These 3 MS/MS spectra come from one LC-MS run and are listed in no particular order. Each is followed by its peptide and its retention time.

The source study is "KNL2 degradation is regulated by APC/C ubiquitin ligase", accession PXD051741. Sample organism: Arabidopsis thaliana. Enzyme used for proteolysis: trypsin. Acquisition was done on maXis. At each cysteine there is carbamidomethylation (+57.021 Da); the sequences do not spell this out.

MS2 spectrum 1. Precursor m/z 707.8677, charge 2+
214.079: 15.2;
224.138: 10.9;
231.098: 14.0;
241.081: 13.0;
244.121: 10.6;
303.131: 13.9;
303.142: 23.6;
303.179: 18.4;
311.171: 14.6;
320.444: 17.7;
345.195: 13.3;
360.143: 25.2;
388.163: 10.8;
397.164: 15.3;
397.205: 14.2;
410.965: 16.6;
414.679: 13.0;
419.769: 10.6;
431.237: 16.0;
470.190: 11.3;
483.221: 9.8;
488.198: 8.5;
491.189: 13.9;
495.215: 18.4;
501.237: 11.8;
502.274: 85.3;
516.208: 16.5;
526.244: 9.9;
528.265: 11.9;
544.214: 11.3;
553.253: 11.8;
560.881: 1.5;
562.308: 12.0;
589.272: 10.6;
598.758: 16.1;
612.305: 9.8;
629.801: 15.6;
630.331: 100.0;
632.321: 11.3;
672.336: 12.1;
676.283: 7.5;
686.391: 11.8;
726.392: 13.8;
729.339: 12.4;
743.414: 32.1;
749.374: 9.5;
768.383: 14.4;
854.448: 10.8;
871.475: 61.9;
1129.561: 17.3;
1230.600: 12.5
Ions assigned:
303.179 y2 +QR
431.237 y3 +Q
502.274 y4 +A
630.331 y5 +Q
743.414 y6 +I
871.475 y7 +Q
1129.561 y9 +EE
1230.600 y10 +T
726.392 y6-NH3
854.448 y7-NH3
397.205 b4-H2O
526.244 b5-H2O
768.383 b7-NH3
231.098 TE internal
360.143 TEE internal
488.198 TEEQ internal
Peptide: IATEEQIQAQQR
Chance of being right: 99%
Also possible: none close
tR = 25.5 min

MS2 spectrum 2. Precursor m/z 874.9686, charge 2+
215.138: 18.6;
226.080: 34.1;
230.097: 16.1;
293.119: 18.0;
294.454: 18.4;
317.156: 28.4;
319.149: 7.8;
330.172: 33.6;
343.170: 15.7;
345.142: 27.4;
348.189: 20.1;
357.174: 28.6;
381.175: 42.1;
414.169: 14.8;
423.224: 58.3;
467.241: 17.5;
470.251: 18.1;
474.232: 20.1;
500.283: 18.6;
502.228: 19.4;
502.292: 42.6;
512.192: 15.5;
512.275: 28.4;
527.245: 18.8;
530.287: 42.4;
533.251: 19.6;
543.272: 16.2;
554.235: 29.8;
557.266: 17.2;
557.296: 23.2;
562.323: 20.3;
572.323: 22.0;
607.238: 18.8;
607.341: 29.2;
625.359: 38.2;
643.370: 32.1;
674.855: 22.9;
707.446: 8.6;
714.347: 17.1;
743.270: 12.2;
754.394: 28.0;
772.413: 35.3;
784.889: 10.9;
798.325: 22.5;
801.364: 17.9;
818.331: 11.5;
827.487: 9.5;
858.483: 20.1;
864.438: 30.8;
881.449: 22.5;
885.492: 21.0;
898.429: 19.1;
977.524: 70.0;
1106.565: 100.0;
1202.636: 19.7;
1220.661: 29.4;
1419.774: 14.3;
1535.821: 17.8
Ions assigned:
423.224 y3 +FEK
607.341 y5 +AL
864.438 y7 +QE
977.524 y8 +L
1106.565 y9 +E
1419.774 y12 +SLL
215.138 b2 +TL
330.172 b3 +D
530.287 b5 +SL
643.370 b6 +L
772.413 b7 +E
885.492 b8 +L
1202.636 y10-NH3
512.275 b5-H2O
625.359 b6-H2O
754.394 b7-H2O
Peptide: TLDSLLELQEALFEK
Chance of being right: 99%
Also possible: none close
tR = 75.6 min

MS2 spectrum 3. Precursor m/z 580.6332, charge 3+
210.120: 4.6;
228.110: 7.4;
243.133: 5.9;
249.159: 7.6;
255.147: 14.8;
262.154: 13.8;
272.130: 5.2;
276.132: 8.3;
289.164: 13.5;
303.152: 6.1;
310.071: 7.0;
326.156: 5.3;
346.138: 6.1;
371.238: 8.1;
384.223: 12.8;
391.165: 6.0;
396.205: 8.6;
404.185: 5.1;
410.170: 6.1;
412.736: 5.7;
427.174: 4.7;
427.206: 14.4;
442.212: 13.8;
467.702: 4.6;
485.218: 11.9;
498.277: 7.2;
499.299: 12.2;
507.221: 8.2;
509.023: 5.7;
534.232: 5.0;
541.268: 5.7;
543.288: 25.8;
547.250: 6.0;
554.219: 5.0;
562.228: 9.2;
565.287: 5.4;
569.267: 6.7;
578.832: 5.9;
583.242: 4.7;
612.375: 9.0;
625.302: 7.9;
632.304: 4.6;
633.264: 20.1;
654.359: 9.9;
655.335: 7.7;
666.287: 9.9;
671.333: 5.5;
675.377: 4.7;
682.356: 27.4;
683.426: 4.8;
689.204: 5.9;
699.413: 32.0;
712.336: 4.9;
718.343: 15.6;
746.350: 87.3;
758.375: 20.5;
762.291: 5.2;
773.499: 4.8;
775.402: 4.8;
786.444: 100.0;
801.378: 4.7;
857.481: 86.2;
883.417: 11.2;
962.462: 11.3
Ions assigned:
371.238 y3 +VPR
499.299 y4 +Q
612.375 y5 +L
699.413 y6 +S
786.444 y7 +S
857.481 y8 +A
654.359 y12++
562.228 b4
633.264 b5 +A
746.350 b6 +L
883.417 b7 +H
442.212 b7++
255.147 y2-NH3
569.267 b5-CH4SO
534.232 a4
Peptide: M[Oxidation]REEALHASSLQVPR
Chance of being right: 99%
Also possible: none close
tR = 28.3 min